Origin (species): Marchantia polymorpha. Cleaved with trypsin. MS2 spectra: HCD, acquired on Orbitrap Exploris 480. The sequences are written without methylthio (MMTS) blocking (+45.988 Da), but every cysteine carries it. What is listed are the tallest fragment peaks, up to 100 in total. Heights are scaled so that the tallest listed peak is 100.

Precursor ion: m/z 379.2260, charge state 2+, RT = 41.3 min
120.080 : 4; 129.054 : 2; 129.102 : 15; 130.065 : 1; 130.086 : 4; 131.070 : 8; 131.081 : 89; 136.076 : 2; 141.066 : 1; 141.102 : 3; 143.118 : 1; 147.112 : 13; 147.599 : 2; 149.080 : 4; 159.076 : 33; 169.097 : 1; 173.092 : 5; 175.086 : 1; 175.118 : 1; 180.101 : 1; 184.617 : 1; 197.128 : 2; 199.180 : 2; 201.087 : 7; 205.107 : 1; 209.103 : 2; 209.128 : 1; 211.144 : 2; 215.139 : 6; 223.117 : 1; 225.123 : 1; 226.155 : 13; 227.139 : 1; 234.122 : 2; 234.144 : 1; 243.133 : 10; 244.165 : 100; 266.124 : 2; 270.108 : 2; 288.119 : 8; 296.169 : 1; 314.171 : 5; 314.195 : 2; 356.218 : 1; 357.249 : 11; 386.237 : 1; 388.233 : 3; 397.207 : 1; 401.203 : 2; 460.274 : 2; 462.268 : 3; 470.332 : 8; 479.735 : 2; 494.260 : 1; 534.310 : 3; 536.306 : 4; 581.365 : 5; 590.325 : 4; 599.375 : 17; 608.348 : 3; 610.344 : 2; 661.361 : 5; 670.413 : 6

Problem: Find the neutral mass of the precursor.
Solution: Multiplying (m/z − 1.00728) by 2 gives a neutral mass of 756.437 Da.

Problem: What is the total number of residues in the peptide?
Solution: Its length is 7 residues.

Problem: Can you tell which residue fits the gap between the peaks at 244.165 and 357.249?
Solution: Between the peaks lies a gap of 113.084, matching leucine or isoleucine (L/I), for which the residue mass is 113.084.

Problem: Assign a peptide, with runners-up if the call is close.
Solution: SAELLPK, 99%

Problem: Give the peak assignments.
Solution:
* 147.112 = y1
* 244.165 = y2
* 357.249 = y3
* 470.332 = y4
* 599.375 = y5
* 670.413 = y6
* 159.076 = b2
* 288.119 = b3
* 401.203 = b4
* 129.102 = y1-H2O
* 130.086 = y1-NH3
* 226.155 = y2-H2O
* 227.139 = y2-NH3
* 581.365 = y5-H2O
* 141.066 = b2-H2O
* 270.108 = b3-H2O
* 131.081 = a2
* 173.092 = int. AE-CO
* 201.087 = int. AE
* 211.144 = int. LP
* 215.139 = int. EL-CO
* 225.123 = int. EL-H2O
* 243.133 = int. EL
* 314.171 = int. AEL
* 356.218 = int. ELL

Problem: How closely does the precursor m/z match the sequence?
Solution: Computed m/z 379.2264, giving -0.9 ppm error.

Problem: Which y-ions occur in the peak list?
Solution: y1, y2, y3, y4, y5 and y6.